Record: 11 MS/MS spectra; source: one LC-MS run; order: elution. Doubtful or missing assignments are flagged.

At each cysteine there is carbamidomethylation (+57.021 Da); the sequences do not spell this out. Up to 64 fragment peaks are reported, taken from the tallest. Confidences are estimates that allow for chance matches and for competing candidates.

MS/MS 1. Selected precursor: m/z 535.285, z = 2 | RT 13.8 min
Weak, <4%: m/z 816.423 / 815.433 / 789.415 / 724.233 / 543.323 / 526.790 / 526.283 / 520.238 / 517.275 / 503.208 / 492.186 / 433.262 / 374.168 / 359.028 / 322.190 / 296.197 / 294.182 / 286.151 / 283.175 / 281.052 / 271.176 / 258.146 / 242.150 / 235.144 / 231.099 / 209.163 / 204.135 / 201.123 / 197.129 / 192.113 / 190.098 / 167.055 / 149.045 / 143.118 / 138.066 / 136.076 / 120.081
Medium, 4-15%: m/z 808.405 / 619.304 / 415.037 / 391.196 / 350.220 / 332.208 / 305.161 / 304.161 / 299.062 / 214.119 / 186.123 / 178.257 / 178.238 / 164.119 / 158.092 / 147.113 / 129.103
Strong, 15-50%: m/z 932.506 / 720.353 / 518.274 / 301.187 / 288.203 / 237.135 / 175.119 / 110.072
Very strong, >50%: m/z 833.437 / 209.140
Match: HVITVESER, probability 0.99
Elemental formula: C45H76N14O16; Termini: one end was not made by the enzyme; Order not shown by the fragments: none
Peaks accounted for:
ion	m/z
H immonium	110.072
y1-NH3+	158.092
y1+	175.119
int TV	201.123
a2+	209.140
b2+	237.135
y2-H2O+	286.151
y2+	304.161
b3-H2O+	332.208
b3+	350.220
y3-NH3+	374.168
y3+	391.196
b4-H2O+	433.262
y4-NH3+	503.208
y4+	520.238
p-H2O++	526.283
p-H2O++ isotope	526.790
y5+	619.304
y6+	720.353
y7-H2O+	815.433
y7+	833.437
y8+	932.506

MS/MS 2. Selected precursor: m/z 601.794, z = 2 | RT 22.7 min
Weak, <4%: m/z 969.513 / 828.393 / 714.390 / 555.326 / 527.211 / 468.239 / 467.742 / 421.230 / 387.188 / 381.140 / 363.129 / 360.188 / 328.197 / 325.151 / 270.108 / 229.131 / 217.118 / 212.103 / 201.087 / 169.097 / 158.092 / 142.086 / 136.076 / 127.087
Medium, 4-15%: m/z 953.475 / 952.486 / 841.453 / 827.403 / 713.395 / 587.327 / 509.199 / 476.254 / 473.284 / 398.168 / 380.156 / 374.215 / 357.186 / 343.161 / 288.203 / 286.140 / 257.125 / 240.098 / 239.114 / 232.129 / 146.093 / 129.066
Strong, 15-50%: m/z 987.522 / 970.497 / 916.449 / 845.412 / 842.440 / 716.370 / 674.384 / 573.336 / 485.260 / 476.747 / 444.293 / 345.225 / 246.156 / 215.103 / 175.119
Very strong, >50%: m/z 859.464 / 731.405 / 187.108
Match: GDLAEENVQAR at M+1, probability 0.99
Elemental formula: C48H80N16O20; Order not shown by the fragments: G1-L3
Peaks accounted for:
ion	m/z
y1-NH3+	158.092
y1+	175.119
y2-NH3+	229.131
y2+	246.156
b3+	286.140
int ENV-H2O	325.151
int ENV	343.161
y3-NH3+	357.186
y3+	374.215
y4+	473.284
y5+	587.327
y6+	716.370
y7-H2O+	827.403
y7-NH3+	828.393
y7+	845.412
y8+	916.449

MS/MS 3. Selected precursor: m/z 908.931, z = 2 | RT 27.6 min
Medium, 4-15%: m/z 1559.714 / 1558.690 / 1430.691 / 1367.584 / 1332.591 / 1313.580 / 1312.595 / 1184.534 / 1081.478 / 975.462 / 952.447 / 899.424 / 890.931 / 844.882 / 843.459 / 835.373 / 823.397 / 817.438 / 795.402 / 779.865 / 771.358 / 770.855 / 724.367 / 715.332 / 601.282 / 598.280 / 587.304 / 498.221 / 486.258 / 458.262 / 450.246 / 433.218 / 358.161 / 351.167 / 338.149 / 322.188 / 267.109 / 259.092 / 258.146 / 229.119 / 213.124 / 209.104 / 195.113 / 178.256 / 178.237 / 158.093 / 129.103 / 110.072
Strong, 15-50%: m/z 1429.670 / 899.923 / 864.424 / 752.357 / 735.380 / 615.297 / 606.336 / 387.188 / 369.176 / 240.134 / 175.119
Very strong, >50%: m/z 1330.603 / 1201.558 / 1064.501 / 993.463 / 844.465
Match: KEEVEHAEEEGVQFR at M+1, probability 0.99
Elemental formula: C77H118N22O29; Order not shown by the fragments: K1-E2, G11-V12
Peaks accounted for:
ion	m/z
H immonium	110.072
y1-NH3+	158.093
y1+	175.119
int HA	209.104
int EV	229.119
b2-H2O+	240.134
b2+	258.146
int EE	259.092
int EH	267.109
y2+	322.188
int EHA	338.149
int EEV	358.161
b3-H2O+	369.176
b3+	387.188
y3-NH3+	433.218
y3+	450.246
a4+	458.262
b4+	486.258
a5+	587.304
b5-NH3+	598.280
y10++	601.282
y5+	606.336
b5+	615.297
y12++	715.332
a6+	724.367
y6+	735.380
b6+	752.357
y13-H2O++	770.855
y13-H2O++ isotope	771.358
y13++	779.865
a7+	795.402
b7+	823.397
y14-H2O++	835.373
y7+	864.424
p-H2O++	899.424
p-NH3++	899.923
b8+	952.447
y8-H2O+	975.462
y8+	993.463
y9+	1064.501
b9+	1081.478
y10-NH3+	1184.534
y10+	1201.558
y11-H2O+	1312.595
y11-NH3+	1313.580
y11+	1330.603
y12+	1429.670

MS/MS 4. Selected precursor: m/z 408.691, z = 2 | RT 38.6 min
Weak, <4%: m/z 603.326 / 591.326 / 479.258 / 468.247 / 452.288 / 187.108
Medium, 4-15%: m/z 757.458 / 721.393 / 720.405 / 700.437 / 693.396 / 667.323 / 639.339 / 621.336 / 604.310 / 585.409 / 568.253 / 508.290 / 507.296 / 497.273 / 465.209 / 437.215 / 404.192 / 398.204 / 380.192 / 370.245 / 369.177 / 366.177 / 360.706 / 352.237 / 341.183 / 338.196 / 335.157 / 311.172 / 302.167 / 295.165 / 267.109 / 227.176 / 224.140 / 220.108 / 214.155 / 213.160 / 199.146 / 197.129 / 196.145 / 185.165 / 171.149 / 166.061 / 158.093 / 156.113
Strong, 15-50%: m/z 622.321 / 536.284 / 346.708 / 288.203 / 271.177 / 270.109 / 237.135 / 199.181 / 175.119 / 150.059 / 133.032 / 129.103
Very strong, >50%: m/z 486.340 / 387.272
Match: VHELGMM, probability 0.60; or anything else, probability 0.40
Peaks accounted for:
ion	m/z
y1+	150.059
b2+	237.135
b3+	366.177
b4+	479.258
a5+	508.290
b5+	536.284
b6+	667.323

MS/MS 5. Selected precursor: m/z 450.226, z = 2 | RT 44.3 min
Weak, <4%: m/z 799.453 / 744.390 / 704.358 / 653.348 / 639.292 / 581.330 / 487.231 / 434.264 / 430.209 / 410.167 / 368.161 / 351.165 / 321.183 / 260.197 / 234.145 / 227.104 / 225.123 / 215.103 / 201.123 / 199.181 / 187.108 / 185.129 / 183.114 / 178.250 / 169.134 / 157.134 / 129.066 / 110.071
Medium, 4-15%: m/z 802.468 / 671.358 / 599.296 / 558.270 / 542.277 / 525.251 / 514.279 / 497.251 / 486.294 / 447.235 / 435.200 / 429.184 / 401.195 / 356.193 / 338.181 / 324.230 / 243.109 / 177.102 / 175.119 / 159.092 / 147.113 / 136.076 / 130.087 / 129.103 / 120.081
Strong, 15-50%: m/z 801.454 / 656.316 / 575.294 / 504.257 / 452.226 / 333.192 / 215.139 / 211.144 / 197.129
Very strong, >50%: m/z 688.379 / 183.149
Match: EIGFNYR at M+1, probability 0.99
Elemental formula: C41H59N11O12; Order not shown by the fragments: E1-I2
Peaks accounted for:
ion	m/z
F immonium	120.081
Y immonium	136.076
y1+	175.119
a2+	215.139
b2-H2O+	225.123
y2+	338.181
y3-NH3+	435.200
y3+	452.226
y4+	599.296
y5-NH3+	639.292
y5+	656.316

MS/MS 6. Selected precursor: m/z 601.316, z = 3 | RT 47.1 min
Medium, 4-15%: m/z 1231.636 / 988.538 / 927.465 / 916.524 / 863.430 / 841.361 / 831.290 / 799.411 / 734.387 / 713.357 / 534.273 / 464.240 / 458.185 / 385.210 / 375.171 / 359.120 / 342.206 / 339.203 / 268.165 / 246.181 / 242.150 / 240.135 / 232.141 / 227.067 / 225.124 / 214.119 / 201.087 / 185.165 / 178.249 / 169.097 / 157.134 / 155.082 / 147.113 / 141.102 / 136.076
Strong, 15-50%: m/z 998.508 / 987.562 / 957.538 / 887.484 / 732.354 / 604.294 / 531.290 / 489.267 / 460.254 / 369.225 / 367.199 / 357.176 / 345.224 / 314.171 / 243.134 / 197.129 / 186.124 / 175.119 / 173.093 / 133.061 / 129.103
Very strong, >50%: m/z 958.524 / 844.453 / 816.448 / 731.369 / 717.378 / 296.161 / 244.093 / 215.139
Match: AELEKPATVESINAAMK, probability 0.85; or anything else, probability 0.15
Elemental formula: C77H132N20O27S; Termini: one end was not made by the enzyme; Order not shown by the fragments: A1-E2, E4-K5, P6-V9, S11-I12, N13-M16
Peaks accounted for:
ion	m/z
y1-H2O+	129.103
y1+	147.113
a2+	173.093
b2+	201.087
b3-H2O+	296.161
b3+	314.171
y5+	534.273
y7+	734.387
y8+	863.430
y12+	1231.636

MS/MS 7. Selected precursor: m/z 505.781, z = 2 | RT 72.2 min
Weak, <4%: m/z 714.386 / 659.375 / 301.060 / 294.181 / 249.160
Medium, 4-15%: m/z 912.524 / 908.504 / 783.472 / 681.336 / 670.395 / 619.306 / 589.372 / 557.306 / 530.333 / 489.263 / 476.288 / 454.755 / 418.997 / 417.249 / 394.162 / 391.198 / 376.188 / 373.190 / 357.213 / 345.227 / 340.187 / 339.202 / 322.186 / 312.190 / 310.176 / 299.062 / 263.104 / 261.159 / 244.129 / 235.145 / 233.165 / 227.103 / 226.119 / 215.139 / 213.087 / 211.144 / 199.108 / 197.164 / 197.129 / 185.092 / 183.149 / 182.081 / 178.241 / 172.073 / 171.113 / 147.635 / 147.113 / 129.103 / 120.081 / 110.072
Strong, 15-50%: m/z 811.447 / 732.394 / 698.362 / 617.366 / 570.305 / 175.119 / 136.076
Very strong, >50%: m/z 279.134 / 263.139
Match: TPLQTFFR at M+1, probability 0.99
Elemental formula: C48H72N12O12; Order not shown by the fragments: T5-F6
Peaks accounted for:
ion	m/z
F immonium	120.081
a2+	171.113
y1+	175.119
b2+	199.108
b3-H2O+	294.181
b3+	312.190
y2+	322.186
int PLQ	339.202
y7++	454.755
y4+	570.305
y5-NH3+	681.336
y5+	698.362
y6+	811.447
y7+	908.504

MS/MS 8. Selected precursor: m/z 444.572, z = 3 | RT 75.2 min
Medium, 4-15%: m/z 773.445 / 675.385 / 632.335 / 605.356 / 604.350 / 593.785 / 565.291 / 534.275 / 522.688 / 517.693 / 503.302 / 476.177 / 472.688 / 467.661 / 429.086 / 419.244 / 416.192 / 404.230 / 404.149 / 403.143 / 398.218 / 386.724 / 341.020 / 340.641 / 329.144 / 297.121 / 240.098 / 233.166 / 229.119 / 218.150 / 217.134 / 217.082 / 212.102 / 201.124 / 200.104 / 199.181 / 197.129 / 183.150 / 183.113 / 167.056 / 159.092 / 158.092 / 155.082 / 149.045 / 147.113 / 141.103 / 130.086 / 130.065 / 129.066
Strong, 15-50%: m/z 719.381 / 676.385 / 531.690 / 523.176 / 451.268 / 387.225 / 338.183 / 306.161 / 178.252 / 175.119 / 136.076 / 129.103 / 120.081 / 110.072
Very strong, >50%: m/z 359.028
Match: AGAEVALSEVWAK at M+1, probability 0.90
Elemental formula: C60H95N15O19; Order not shown by the fragments: A1-G2, V5-L7
Peaks accounted for:
ion	m/z
b2+	129.066
y1-H2O+	129.103
y1-NH3+	130.086
y1+	147.113
W immonium	159.092
b3+	200.104
y2-NH3+	201.124
y2+	218.150
b4+	329.144
y3+	404.230
y4+	503.302
y5+	632.335
y6+	719.381

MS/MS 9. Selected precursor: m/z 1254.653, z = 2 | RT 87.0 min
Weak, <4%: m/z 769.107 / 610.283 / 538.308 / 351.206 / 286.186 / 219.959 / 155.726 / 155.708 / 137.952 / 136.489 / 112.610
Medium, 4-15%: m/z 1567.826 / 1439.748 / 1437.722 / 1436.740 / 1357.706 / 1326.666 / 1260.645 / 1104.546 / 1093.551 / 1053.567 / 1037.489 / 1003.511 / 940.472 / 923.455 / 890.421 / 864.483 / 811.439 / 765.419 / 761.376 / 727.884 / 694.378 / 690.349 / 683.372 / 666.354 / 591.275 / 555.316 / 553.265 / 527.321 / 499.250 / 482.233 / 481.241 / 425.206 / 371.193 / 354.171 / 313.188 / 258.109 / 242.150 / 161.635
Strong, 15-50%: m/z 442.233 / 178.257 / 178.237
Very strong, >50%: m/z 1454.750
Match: ALQELQQELPPGVTIEAVNDQSK at M+1, probability 0.99
Elemental formula: C108H179N29O39; Order not shown by the fragments: A1-Q3, G12-V13, N19-K23
Peaks accounted for:
ion	m/z
int LQ	242.150
int QE	258.109
b3+	313.188
int PPGV	351.206
int LQE	371.193
b4-NH3+	425.206
b4+	442.233
int QELQ	499.250
a5+	527.321
b5+	555.316
y5+	591.275
b6-NH3+	666.354
b6+	683.372
y6+	690.349
y14++	727.884
y7+	761.376
b7+	811.439
y8+	890.421
b8-NH3+	923.455
b8+	940.472
y9+	1003.511
b9+	1053.567
y10+	1104.546
y12+	1260.645
y13+	1357.706
y14-H2O+	1436.740
y14-NH3+	1437.722
y14+	1454.750
y15+	1567.826

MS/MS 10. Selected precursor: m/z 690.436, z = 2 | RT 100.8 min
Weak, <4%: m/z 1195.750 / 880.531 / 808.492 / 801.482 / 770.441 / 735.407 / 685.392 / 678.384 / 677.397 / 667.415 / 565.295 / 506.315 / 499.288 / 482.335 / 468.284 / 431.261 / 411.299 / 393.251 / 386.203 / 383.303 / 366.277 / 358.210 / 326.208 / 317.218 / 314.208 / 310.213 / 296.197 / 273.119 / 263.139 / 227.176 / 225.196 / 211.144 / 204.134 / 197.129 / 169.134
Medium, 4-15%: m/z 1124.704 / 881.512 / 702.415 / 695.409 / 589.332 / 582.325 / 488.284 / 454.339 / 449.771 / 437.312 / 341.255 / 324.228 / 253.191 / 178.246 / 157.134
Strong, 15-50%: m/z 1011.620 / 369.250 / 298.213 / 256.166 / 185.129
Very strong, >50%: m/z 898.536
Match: ALALLPVLTGNIGK, probability 0.99
Elemental formula: C64H114N16O17; Order not shown by the fragments: A1-L2, G13-K14
Peaks accounted for:
ion	m/z
a2+	157.134
int PV-CO	169.134
b2+	185.129
int PV	197.129
y2+	204.134
int LP	211.144
int LL	227.176
b3+	256.166
int TGN	273.119
int VLT-H2O	296.197
int LAL	298.213
int LPV	310.213
int VLT	314.208
y3+	317.218
int LLP	324.228
a4+	341.255
b4+	369.250
int LTGN	386.203
int LALL	411.299
y4+	431.261
y9++	449.771
a5+	454.339
int PVLTG	468.284
b5+	482.335
y5+	488.284
y10++	506.315
int PVLTGN	582.325
y6+	589.332
y7-NH3+	685.392
y7+	702.415
y8+	801.482
y9-H2O+	880.531
y9-NH3+	881.512
y9+	898.536
y10+	1011.620
y11+	1124.704
y12+	1195.750

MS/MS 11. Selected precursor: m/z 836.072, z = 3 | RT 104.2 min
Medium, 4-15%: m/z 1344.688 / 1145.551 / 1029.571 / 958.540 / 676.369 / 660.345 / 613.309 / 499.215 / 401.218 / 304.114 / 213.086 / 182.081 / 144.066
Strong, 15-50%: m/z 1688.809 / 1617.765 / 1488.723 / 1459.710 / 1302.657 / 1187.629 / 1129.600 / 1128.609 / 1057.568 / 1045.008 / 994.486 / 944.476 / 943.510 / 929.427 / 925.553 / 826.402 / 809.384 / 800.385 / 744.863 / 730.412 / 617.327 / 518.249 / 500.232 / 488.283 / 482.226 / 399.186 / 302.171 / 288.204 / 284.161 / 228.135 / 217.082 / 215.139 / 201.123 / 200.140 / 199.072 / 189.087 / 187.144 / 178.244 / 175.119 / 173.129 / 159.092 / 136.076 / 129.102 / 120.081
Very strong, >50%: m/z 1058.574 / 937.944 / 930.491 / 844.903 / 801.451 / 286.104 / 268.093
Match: DTSITIWAEGEDEKEAIEALER at M+1, probability 0.99
Elemental formula: C107H169N27O42; Order not shown by the fragments: D1-T2, G10-E11, E13-K14, A19-E21
Peaks accounted for:
ion	m/z
W immonium	159.092
int SI-CO	173.129
y1+	175.119
int IT-CO	187.144
a2+	189.087
b2-H2O+	199.072
int SI	201.123
int IT	215.139
b2+	217.082
int TSI-H2O	284.161
b3-H2O+	286.104
int TSI	302.171
b3+	304.114
b4-H2O+	399.186
int TIW	401.218
y4+	488.283
b5-H2O+	500.232
b5+	518.249
y5+	617.327
y6+	730.412
y13++	744.863
y14-H2O++	800.385
y7+	801.451
y14++	809.384
y15++	844.903
y16-NH3++	929.427
y8+	930.491
y16++	937.944
y17++	994.486
y18++	1045.008
y10+	1187.629
y11+	1302.657
y13+	1488.723
y14+	1617.765
y15+	1688.809

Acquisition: The sample derives from Moorella thermoacetica ATCC 39073. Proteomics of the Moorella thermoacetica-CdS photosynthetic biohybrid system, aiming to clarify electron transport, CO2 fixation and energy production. The sample: strain: ATCC 39073. The protease here was trypsin. Fragmentation: HCD; instrument: Orbitrap Fusion Lumos.